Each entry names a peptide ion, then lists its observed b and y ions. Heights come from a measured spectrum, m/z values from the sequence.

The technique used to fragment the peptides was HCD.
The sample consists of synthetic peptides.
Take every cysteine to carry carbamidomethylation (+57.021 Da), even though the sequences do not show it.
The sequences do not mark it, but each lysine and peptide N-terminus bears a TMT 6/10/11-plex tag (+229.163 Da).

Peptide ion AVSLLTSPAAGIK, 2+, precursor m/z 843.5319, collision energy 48
301.207 | 100 [b1] / 376.276 | 45 [y1] / 400.276 | 58 [b2] / 487.308 | 94 [b3] / 489.360 | 9 [y2]
546.381 | 17 [y3] / 600.392 | 43 [b4] / 617.418 | 12 [y4] / 688.456 | 4 [y5] / 713.476 | 17 [b5]
785.508 | 13 [y6] / 814.524 | 5 [b6] / 872.540 | 3 [y7] / 901.556 | 3 [b7] / 973.588 | 2 [y8]
1086.672 | 1 [y9]

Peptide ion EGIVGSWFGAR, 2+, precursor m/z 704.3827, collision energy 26
175.119 | 51 [y1] / 303.178 | 9 [y3] / 359.213 | 74 [b1] / 416.234 | 25 [b2] / 450.246 | 7 [y4]
529.318 | 60 [b3] / 628.387 | 55 [b4] / 636.325 | 11 [y5] / 685.408 | 18 [b5] / 772.440 | 37 [b6]
780.379 | 50 [y7] / 879.447 | 58 [y8] / 958.520 | 43 [b7] / 992.531 | 14 [y9] / 1049.553 | 100 [y10]
1105.588 | 38 [b8] / 1162.609 | 25 [b9] / 1233.646 | 43 [b10]

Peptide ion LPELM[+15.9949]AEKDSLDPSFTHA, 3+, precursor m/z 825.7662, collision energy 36
227.114 | 100 [y2] / 328.162 | 32 [y3] / 343.254 | 90 [b1] / 440.307 | 2 [b2] / 475.230 | 8 [y4]
562.262 | 3 [y5] / 569.350 | 15 [b3] / 659.315 | 61 [y6] / 682.434 | 10 [b4] / 693.907 | 4 [b8^2+]
723.875 | 2 [y11^2+] / 751.420 | 11 [b9^2+] / 774.342 | 2 [y7] / 794.936 | 5 [b10^2+] / 829.469 | 2 [b5]
851.479 | 6 [b11^2+] / 908.992 | 52 [b12^2+] / 974.458 | 2 [y9] / 1001.034 | 6 [b14^2+] / 1029.549 | 4 [b7]
1074.569 | 4 [b15^2+] / 1125.092 | 3 [b16^2+]

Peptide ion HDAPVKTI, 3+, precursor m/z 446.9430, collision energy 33
132.102 | 5 [y1] / 184.118 | 6 [b1^2+] / 233.150 | 19 [y2] / 241.632 | 53 [b2^2+] / 277.150 | 44 [b3^2+]
325.677 | 25 [b4^2+] / 367.229 | 15 [b1] / 375.211 | 1 [b5^2+] / 393.768 | 22 [y5^2+] / 482.256 | 52 [b2]
553.293 | 100 [b3] / 553.840 | 50 [b6^2+] / 590.407 | 54 [y3] / 604.364 | 5 [b7^2+] / 689.476 | 15 [y4]
749.414 | 2 [b5] / 786.529 | 17 [y5]

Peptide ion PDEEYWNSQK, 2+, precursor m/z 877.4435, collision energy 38
327.223 | 2 [b1] / 376.276 | 58 [y1] / 442.250 | 100 [b2] / 504.334 | 23 [y2] / 571.292 | 35 [b3]
591.366 | 40 [y3] / 700.335 | 58 [b4] / 705.409 | 39 [y4] / 863.398 | 46 [b5] / 891.489 | 30 [y5]
1049.478 | 15 [b6] / 1054.552 | 15 [y6] / 1163.521 | 16 [b7] / 1183.594 | 8 [y7] / 1250.553 | 5 [b8]
1312.637 | 10 [y8] / 1378.611 | 4 [b9] / 1427.664 | 2 [y9]

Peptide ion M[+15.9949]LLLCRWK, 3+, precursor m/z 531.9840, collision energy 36
281.681 | 3 [y2^2+] / 359.732 | 11 [y3^2+] / 376.276 | 82 [y1] / 377.206 | 13 [b1] / 439.747 | 7 [y4^2+]
490.290 | 22 [b2] / 496.289 | 14 [y5^2+] / 516.798 | 8 [b6^2+] / 552.831 | 20 [y6^2+] / 562.355 | 100 [y2]
603.374 | 25 [b3] / 609.373 | 44 [y7^2+] / 716.458 | 15 [b4] / 878.487 | 5 [y4] / 991.571 | 3 [y5]

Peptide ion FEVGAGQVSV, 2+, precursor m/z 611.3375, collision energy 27
118.086 | 6 [y1] / 205.118 | 57 [y2] / 304.187 | 11 [y3] / 506.281 | 8 [b2] / 605.350 | 19 [b3]
662.371 | 23 [b4] / 733.408 | 55 [b5] / 790.430 | 17 [b6] / 918.488 | 100 [b7] / 1017.557 | 30 [b8]

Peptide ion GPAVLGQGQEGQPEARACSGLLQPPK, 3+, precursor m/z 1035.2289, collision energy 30
376.276 | 17 [y1] / 554.350 | 17 [b4] / 570.381 | 100 [y3] / 667.434 | 17 [b5] / 763.937 | 17 [y12^2+]
969.525 | 17 [y16^2+] / 1203.624 | 17 [b22^2+] / 1267.653 | 83 [b23^2+]

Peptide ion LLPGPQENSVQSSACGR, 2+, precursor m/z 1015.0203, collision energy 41
175.119 | 5 [y1] / 232.140 | 3 [y2] / 343.254 | 100 [b1] / 392.171 | 4 [y3] / 456.338 | 35 [b2]
463.208 | 5 [y4] / 550.240 | 6 [y5] / 610.413 | 6 [b4] / 637.272 | 8 [y6] / 710.318 | 3 [y13^2+]
765.331 | 7 [y7] / 787.355 | 1 [y15^2+] / 835.524 | 1 [b6] / 864.399 | 4 [y8] / 951.431 | 5 [y9]
964.567 | 1 [b7] / 1065.474 | 7 [y10] / 1194.517 | 3 [y11] / 1419.628 | 2 [y13] / 1476.650 | 2 [y14]
1573.702 | 9 [y15]

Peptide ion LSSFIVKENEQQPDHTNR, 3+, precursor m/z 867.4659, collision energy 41
175.119 | 18 [y1] / 289.162 | 5 [y2] / 343.254 | 19 [b1] / 390.210 | 10 [y3] / 430.286 | 13 [b2]
517.318 | 19 [b3] / 527.268 | 100 [y4] / 617.402 | 7 [b7^2+] / 664.387 | 35 [b4] / 681.924 | 6 [b8^2+]
738.945 | 8 [b9^2+] / 739.348 | 19 [y6] / 777.471 | 25 [b5] / 803.466 | 9 [b10^2+] / 862.929 | 2 [y12^2+]
867.496 | 21 [b11^2+] / 876.539 | 18 [b6] / 931.525 | 7 [b12^2+] / 995.465 | 8 [y8] / 1037.565 | 2 [b14^2+]
1124.508 | 6 [y9] / 1129.572 | 3 [y17^2+] / 1238.551 | 9 [y10] / 1367.594 | 6 [y11] / 1724.851 | 3 [y12]

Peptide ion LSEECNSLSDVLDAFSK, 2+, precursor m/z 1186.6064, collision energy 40
343.254 | 62 [b1] / 376.276 | 79 [y1] / 430.286 | 35 [b2] / 463.308 | 62 [y2] / 559.329 | 58 [b3]
610.376 | 37 [y3] / 681.413 | 100 [y4] / 688.371 | 50 [b4] / 796.440 | 39 [y5] / 848.402 | 29 [b5]
909.524 | 26 [y6] / 962.445 | 32 [b6] / 1008.593 | 23 [y7] / 1049.477 | 39 [b7] / 1123.620 | 11 [y8]
1162.561 | 21 [b8] / 1210.652 | 23 [y9] / 1249.593 | 13 [b9] / 1323.736 | 8 [y10] / 1364.620 | 69 [b10]
1410.768 | 11 [y11] / 1463.689 | 18 [b11] / 1524.811 | 7 [y12] / 1691.800 | 22 [b13]

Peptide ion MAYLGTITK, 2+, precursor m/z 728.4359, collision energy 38
361.211 | 82 [b1] / 376.276 | 62 [y1] / 432.248 | 96 [b2] / 477.323 | 68 [y2] / 590.407 | 24 [y3]
595.311 | 100 [b3] / 691.455 | 20 [y4] / 708.395 | 50 [b4] / 748.477 | 87 [y5] / 765.417 | 29 [b5]
861.561 | 46 [y6] / 866.464 | 41 [b6] / 979.548 | 19 [b7] / 1024.624 | 27 [y7] / 1080.596 | 10 [b8]
1095.661 | 28 [y8]

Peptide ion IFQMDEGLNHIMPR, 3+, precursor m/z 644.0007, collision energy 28
175.119 | 14 [y1] / 272.172 | 74 [y2] / 327.181 | 72 [y5^2+] / 343.254 | 20 [b1] / 384.203 | 56 [y6^2+]
403.212 | 100 [y3] / 440.745 | 16 [y7^2+] / 469.255 | 70 [y8^2+] / 490.323 | 22 [b2] / 516.296 | 90 [y4]
533.777 | 95 [y9^2+] / 591.290 | 9 [y10^2+] / 618.381 | 66 [b3] / 653.355 | 63 [y5] / 656.810 | 7 [y11^2+]
707.853 | 70 [b10^2+] / 720.840 | 2 [y12^2+] / 749.422 | 22 [b4] / 764.395 | 43 [b11^2+] / 767.398 | 60 [y6]
794.374 | 8 [y13^2+] / 829.915 | 32 [b12^2+] / 864.449 | 70 [b5] / 878.442 | 2 [b13^2+] / 880.482 | 7 [y7]
937.504 | 19 [y8] / 993.491 | 24 [b6] / 1050.513 | 46 [b7] / 1066.546 | 7 [y9] / 1163.597 | 18 [b8]
1181.573 | 10 [y10] / 1277.640 | 26 [b9] / 1312.614 | 3 [y11]

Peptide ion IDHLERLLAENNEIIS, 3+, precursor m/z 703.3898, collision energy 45
106.050 | 2 [y1] / 110.071 | 14 [H immonium] / 219.134 | 19 [y2] / 298.174 | 9 [b3^2+] / 343.254 | 21 [b1]
354.716 | 3 [b4^2+] / 419.237 | 6 [b5^2+] / 458.281 | 100 [b2] / 497.288 | 25 [b6^2+] / 553.830 | 15 [b7^2+]
595.340 | 25 [b3] / 610.372 | 20 [b8^2+] / 645.890 | 17 [b9^2+] / 708.424 | 7 [b4] / 710.411 | 32 [b10^2+]
767.433 | 31 [b11^2+] / 824.454 | 19 [b12^2+] / 825.944 | 4 [y14^2+] / 837.467 | 9 [b5] / 888.976 | 3 [b13^2+]
993.568 | 1 [b6]